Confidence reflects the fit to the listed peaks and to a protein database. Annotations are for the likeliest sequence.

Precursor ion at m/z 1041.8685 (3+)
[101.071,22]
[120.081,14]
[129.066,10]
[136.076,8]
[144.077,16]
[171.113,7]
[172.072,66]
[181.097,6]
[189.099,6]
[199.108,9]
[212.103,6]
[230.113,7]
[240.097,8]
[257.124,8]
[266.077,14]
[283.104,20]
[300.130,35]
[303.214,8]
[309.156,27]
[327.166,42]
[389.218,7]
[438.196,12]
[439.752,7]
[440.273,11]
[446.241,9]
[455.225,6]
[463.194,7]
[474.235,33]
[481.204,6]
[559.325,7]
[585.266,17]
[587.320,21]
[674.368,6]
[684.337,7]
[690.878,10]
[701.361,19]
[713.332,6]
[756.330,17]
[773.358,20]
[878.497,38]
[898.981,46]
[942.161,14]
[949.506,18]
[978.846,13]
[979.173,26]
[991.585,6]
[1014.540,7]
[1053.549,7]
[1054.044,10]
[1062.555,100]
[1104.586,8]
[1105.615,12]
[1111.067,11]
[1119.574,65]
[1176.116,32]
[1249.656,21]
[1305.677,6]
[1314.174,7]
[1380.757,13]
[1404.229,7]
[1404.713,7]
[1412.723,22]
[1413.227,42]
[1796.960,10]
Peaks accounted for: 101.071 -> Imm-Q | 120.081 -> Imm-F | 136.076 -> Imm-Y | 144.077 -> a1 | 171.113 -> int PT-28 | 172.072 -> b1 | 181.097 -> int PT-18 | 199.108 -> int PT | 212.103 -> int NP | 230.113 -> int TQ | 283.104 -> b2-17 | 300.130 -> b2 | 303.214 -> y2 | 309.156 -> int QPT-18 | 327.166 -> int QPT | 389.218 -> int QFI | 439.752 -> y7^2 | 440.273 -> y3 | 446.241 -> int FANL | 455.225 -> int QPTQ | 474.235 -> int PTQF | 481.204 -> b4-17 | 587.320 -> int PTQFI | 690.878 -> y12^2 | 701.361 -> int PTQFIN | 756.330 -> b6-17 | 773.358 -> b6 | 878.497 -> y7 | 898.981 -> y16^2 | 942.161 -> y25^3 | 949.506 -> y17^2 | 991.585 -> y8 | 1053.549 -> y19-18^2 | 1054.044 -> y19-17^2 | 1062.555 -> y19^2 | 1105.615 -> y9 | 1111.067 -> y20-17^2 | 1119.574 -> y20^2 | 1176.116 -> y21^2 | 1249.656 -> y22^2 | 1380.757 -> y12 | 1404.229 -> y25-17^2 | 1412.723 -> y25^2 | 1413.227 -> y25^2 isotope | 1796.960 -> y16
Peptide call: [Carbamyl]-QQPTQFINPETPGYVGFANLPNQVHRK - 0.99
Precursor mass error: +4.8 ppm | Explained intensity: 84% | Source protein: Septin-2 (SEPTIN2, Q15019) | Position in protein: 4-30

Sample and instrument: Source species: Homo sapiens. Conditions of this sample: material: cell line; strain: SNU119. Enzymatic digestion was performed using trypsin. The peptide ions were fragmented by HCD.